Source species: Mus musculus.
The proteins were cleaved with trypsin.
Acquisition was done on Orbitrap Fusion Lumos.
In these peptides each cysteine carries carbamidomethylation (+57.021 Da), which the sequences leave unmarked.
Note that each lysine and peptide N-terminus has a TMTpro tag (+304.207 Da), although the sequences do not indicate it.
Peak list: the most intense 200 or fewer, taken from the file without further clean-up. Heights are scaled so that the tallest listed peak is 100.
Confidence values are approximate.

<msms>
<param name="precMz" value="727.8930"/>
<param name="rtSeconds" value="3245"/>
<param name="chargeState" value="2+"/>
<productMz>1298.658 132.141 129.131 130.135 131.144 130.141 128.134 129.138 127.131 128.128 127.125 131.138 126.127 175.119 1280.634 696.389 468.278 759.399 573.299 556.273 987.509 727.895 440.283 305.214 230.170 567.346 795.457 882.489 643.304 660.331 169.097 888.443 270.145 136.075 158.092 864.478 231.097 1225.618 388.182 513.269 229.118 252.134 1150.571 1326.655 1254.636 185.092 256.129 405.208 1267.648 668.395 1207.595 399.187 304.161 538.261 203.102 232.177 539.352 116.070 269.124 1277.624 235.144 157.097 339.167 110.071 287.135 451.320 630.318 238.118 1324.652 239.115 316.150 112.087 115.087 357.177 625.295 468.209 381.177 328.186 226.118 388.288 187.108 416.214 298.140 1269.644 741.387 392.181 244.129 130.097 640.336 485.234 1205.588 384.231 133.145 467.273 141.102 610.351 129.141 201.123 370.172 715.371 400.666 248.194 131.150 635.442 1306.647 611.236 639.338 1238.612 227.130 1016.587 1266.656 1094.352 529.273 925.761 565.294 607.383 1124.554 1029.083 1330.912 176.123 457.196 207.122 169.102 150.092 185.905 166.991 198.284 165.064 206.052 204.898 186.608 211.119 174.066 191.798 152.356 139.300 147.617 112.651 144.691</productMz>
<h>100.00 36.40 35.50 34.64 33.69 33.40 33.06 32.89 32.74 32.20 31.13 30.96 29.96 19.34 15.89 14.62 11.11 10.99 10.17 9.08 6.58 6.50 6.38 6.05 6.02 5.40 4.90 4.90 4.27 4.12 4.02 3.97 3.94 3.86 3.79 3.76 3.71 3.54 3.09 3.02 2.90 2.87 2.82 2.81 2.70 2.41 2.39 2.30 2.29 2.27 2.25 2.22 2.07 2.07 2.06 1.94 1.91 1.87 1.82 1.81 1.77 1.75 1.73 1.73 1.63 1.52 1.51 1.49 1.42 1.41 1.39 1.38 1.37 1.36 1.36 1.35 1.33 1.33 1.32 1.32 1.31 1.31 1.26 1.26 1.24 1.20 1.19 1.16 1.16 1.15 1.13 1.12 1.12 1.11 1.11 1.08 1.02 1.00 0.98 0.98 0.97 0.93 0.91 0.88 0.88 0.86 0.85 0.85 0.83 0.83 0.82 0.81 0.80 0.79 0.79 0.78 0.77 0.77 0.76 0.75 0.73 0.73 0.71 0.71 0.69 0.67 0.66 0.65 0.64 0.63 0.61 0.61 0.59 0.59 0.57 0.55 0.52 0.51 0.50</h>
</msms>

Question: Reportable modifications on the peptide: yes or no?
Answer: Negative.

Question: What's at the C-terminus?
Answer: Arginine, written R.

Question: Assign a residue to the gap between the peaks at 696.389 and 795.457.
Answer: The spacing of 99.068 matches valine (V), whose residue mass is 99.068.

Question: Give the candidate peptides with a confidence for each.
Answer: YVEVSPATER
Conf.: 99%

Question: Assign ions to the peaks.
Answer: 132.141 [tag reporter], 129.131 [tag reporter], 130.135 [tag reporter], 131.144 [tag reporter], 130.141 [tag reporter], 128.134 [tag reporter], 129.138 [tag reporter], 127.131 [tag reporter], 128.128 [tag reporter], 127.125 [tag reporter], 131.138 [tag reporter], 126.127 [tag reporter], 175.119 [y1], 696.389 [b3], 468.278 [b1], 759.399 [y7], 573.299 [y5], 556.273 [y5-17], 987.509 [y9], 727.895 [precursor(2+)], 440.283 [a1], 305.214 [whole tag], 567.346 [b2], 795.457 [b4], 882.489 [b5], 643.304 [y6-17], 660.331 [y6], 888.443 [y8], 270.145 [internal-PAT], 136.075 [Imm-Y], 158.092 [y1-17], 864.478 [b5-18], 388.182 [y3-17], 252.134 [internal-PAT-18], 256.129 [internal-SPA], 405.208 [y3], 668.395 [a3], 399.187 [internal-PATE], 304.161 [y2], 539.352 [a2], 287.135 [y2-17], 238.118 [internal-SPA-18], 316.150 [internal-EVS], 112.087 [Imm-R-17], 357.177 [internal-SPAT], 328.186 [internal-VEV], 298.140 [internal-EVS-18], 741.387 [y7-18], 133.145 [tag reporter], 129.141 [tag reporter], 131.150 [tag reporter], 176.123 [y1 isotope]

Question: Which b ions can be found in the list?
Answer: b1, b2, b3, b4 and b5.

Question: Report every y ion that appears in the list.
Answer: y1, y2, y3, y5, y6, y7, y8 and y9.

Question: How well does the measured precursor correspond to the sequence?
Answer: Compared with the calculated m/z (727.8942), the error amounts to -1.6 ppm.

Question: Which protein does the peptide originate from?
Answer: RNA-binding protein 12 (Rbm12, Q8R4X3), residues 371 to 380; the same sequence is also encoded elsewhere (other genes: 2).